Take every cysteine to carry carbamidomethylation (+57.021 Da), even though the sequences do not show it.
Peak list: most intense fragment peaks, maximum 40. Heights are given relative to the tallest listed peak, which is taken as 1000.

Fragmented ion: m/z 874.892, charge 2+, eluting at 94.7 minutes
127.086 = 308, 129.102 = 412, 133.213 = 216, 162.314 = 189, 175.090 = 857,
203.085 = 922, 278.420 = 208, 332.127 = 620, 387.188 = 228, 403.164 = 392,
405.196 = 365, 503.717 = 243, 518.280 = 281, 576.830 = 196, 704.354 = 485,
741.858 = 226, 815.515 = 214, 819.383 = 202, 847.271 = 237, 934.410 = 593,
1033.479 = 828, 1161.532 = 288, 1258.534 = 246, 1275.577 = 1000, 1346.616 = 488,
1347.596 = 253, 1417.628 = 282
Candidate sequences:
* AMEAANQVDDWIEEK (very strong)
Chemical formula: C74H113N19O28S; Monoisotopic mass: 1747.7723 Da; Matched intensity: 74%; Bonds covered: 11 of 14; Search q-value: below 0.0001; Taxon: Bacillus atrophaeus
Identified fragments:
  129.102 y(1)-H2O
  175.090 a(2)
  203.085 b(2)
  332.127 b(3)
  387.188 y(3)-H2O
  403.164 b(4)
  405.196 y(3)
  518.280 y(4)
  704.354 y(5)
  819.383 y(6)
  934.410 y(7)
  1033.479 y(8)
  1161.532 y(9)
  1275.577 y(10)
  1346.616 y(11)

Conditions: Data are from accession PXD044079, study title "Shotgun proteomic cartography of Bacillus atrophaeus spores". organism=Bacillus atrophaeus ATCC 9372. Sample details: strain: ATCC 9372; material: spores; extract: SDS-PAGE single band, trypsin digest. The proteins had been digested by trypsin. The mass spectrometer was Q Exactive HF.